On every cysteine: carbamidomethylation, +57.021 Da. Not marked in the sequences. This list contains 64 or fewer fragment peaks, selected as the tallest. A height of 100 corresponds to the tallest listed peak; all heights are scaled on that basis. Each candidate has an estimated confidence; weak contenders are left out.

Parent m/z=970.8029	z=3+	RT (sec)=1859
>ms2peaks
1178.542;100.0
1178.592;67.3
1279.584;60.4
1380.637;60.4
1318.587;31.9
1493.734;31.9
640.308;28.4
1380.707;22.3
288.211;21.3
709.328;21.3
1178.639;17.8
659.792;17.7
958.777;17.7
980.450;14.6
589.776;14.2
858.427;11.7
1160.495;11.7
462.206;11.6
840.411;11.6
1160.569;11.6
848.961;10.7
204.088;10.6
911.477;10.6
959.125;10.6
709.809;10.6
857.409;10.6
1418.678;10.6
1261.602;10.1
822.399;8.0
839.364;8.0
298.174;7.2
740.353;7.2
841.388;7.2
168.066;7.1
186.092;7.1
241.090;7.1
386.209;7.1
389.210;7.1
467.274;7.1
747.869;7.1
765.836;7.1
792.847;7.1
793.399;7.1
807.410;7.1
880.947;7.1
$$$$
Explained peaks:
y8: 980.45
y10 +PT: 1178.54
y10 2+: 589.78
y11 +T: 1279.58
y11 2+: 640.31
y12 +T: 1380.64
y13 +L: 1493.73
b8: 857.41
b12: 1318.59
b12 2+: 659.79
b13 2+ +V: 709.33
y3-NH3: 386.21
y10-H2O: 1160.57
y11-H2O: 1261.60
y16-NH3 2+: 880.95
Best hit: EQVDKGEAFEGQVLTTPTESDVFDLR
ID confidence: fairly high, 90%
Modifications: none
Calculated mass: 2909.3931 Da
Precursor error: -2.1 ppm
Cleavages seen: 7 of 25
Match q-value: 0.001
From protein: UBA domain-containing protein (T265_13348, A0A074ZQ66)
Protein positions: 120-145
Residues whose order the peaks leave open: E1-A8, F9-Q12, P17-T18, E19-R26

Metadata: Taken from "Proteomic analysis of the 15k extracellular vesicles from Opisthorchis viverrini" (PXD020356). The biological material was derived from Opisthorchis viverrini. Recorded for this sample: material: extracellular vesicles pelleting at 15,000 g (microvesicles); extract: EV cargo (luminal) proteins. The protein sample was treated with trypsin for digestion. Mass spectrometer used: TripleTOF 6600.